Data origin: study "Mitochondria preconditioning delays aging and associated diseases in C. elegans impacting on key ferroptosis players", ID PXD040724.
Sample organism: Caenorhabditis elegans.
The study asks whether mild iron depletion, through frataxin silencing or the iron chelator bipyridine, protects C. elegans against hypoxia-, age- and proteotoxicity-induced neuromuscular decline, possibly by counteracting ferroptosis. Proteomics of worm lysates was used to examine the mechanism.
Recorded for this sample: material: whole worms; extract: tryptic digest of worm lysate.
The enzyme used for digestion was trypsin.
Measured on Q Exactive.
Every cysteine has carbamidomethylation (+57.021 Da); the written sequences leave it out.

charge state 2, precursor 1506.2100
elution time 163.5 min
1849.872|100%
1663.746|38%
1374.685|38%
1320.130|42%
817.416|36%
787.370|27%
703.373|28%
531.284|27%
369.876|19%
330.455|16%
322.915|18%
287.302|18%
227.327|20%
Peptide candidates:
1) ANSTPYGLSATVWSSDSDELLNTANELR (0.60)
Assigned peaks: y(4) (531.284) | y(6) (703.373) | y(7) (817.416) | y(12) (1374.685) | y(15) (1663.746) | y(16) (1849.872) | b(8)-NH3 (787.370)